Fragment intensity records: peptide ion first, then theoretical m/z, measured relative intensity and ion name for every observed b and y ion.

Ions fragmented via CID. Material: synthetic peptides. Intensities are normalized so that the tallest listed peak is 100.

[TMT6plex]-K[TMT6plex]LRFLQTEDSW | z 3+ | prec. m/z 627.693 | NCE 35
205.097 (8.1) (y1)
292.129 (6.5) (y2)
428.810 (3.2) (b3 2+)
502.344 (3.2) (b4 2+)
536.199 (1.6) (y4)
558.887 (4.8) (b5 2+)
587.428 (3.2) (b1)
622.916 (4.8) (b6 2+)
673.440 (6.5) (b7 2+)
737.961 (37.1) (b8 2+)
795.474 (100.0) (b9 2+)
838.990 (67.7) (b10 2+)

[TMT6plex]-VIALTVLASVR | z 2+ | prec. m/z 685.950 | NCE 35
274.187 (2.0) (y2)
329.239 (63.0) (b1)
361.219 (3.0) (y3)
373.232 (2.0) (y7 2+)
432.257 (9.0) (y4)
442.323 (46.0) (b2)
513.360 (36.0) (b3)
545.341 (13.0) (y5)
626.444 (35.0) (b4)
644.409 (17.0) (y6)
727.492 (20.0) (b5)
745.457 (30.0) (y7)
826.560 (25.0) (b6)
858.541 (36.0) (y8)
929.578 (67.0) (y9)
939.644 (27.0) (b7)
1010.681 (17.0) (b8)
1042.662 (100.0) (y10)
1097.713 (4.0) (b9)
1196.782 (4.0) (b10)

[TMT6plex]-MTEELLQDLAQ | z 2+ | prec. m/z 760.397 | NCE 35
218.114 (1.0) (y2)
446.225 (3.0) (y4)
574.283 (5.0) (y5)
591.301 (1.0) (b3)
687.367 (100.0) (y6)
720.344 (3.0) (b4)
800.451 (1.0) (y7)
833.428 (6.0) (b5)
946.512 (13.0) (b6)
1074.570 (9.0) (b7)
1189.597 (6.0) (b8)
1302.681 (14.0) (b9)
1373.718 (15.0) (b10)

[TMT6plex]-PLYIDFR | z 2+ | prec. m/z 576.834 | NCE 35
175.119 (1.0) (y1)
322.187 (68.0) (y2)
440.307 (1.0) (b2)
603.370 (2.0) (b3)
716.454 (2.0) (b4)
831.481 (100.0) (b5)
978.550 (1.0) (b6)

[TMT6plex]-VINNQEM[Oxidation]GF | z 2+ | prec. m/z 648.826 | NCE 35
223.108 (8.6) (y2)
329.239 (20.0) (b1)
370.143 (57.1) (y3)
442.323 (62.8) (b2)
499.186 (25.7) (y4)
556.366 (37.1) (b3)
627.244 (17.1) (y5)
670.409 (20.0) (b4)
741.287 (14.3) (y6)
798.467 (57.1) (b5)
855.330 (28.6) (y7)
927.510 (100.0) (b6)
968.414 (14.3) (y8)
1074.545 (20.0) (b7)
1131.567 (8.6) (b8)

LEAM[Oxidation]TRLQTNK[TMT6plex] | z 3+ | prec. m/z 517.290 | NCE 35
243.134 (13.0) (b2)
296.187 (2.0) (y3 2+)
314.171 (2.0) (b3)
359.681 (2.0) (b6 2+)
360.216 (2.0) (y4 2+)
376.276 (7.0) (y1)
416.223 (4.0) (b7 2+)
416.758 (4.0) (y5 2+)
461.206 (3.0) (b4)
480.253 (11.0) (b8 2+)
490.319 (8.0) (y2)
494.809 (24.0) (y6 2+)
530.776 (2.0) (b9 2+)
545.333 (14.0) (y7 2+)
562.254 (2.0) (b5)
587.798 (3.0) (b10 2+)
591.366 (9.0) (y3)
618.850 (6.0) (y8 2+)
654.369 (100.0) (y9 2+)
718.890 (10.0) (y10 2+)
719.425 (9.0) (y4)
831.439 (1.0) (b7)
832.509 (2.0) (y5)
959.498 (1.0) (b8)

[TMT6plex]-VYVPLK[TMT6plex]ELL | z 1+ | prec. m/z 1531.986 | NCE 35
492.302 (10.0) (b2)
591.370 (20.0) (b3)
731.486 (8.0) (y4)
801.507 (5.0) (b5)
844.570 (2.0) (y5)
941.623 (100.0) (y6)
1040.692 (14.0) (y7)
1158.765 (32.0) (b6)
1203.755 (30.0) (y8)
1287.808 (53.0) (b7)
1400.892 (54.0) (b8)

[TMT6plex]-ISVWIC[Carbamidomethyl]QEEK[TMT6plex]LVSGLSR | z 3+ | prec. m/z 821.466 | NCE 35
343.254 (15.6) (b1)
375.235 (1.6) (y3)
430.286 (15.6) (b2)
432.257 (6.2) (y4)
519.289 (18.8) (y5)
529.355 (20.3) (b3)
544.853 (28.1) (y8 2+)
609.374 (32.8) (y9 2+)
618.357 (9.4) (y6)
673.896 (14.1) (y10 2+)
715.434 (39.1) (b4)
731.441 (34.4) (y7)
737.925 (7.8) (y11 2+)
828.518 (18.8) (b5)
866.479 (32.8) (b10 2+)
874.482 (23.4) (y13 2+)
923.021 (39.1) (b11 2+)
967.522 (32.8) (y14 2+)
972.555 (40.6) (b12 2+)
988.549 (9.4) (b6)
1016.071 (15.6) (b13 2+)
1017.056 (10.9) (y15 2+)
1044.582 (14.1) (b14 2+)
1060.572 (100.0) (y16 2+)
1088.699 (4.7) (y8)
1101.124 (6.2) (b15 2+)
1116.607 (7.8) (b7)
1144.640 (40.6) (b16 2+)
1217.741 (4.7) (y9)
1245.650 (10.9) (b8)
1346.784 (4.7) (y10)
1374.693 (9.4) (b9)
1634.873 (3.1) (y12)

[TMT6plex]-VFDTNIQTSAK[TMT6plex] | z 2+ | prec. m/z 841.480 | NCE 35
376.276 (20.0) (y1)
447.313 (10.0) (y2)
534.345 (18.0) (y3)
591.334 (2.0) (b3)
603.830 (2.0) (y9 2+)
635.393 (22.0) (y4)
692.382 (100.0) (b4)
763.451 (33.0) (y5)
806.425 (22.0) (b5)
876.535 (13.0) (y6)
919.509 (27.0) (b6)
990.578 (97.0) (y7)
1047.567 (19.0) (b7)
1091.626 (1.0) (y8)
1148.615 (7.0) (b8)
1235.647 (7.0) (b9)
1306.684 (8.0) (b10)
1353.721 (1.0) (y10)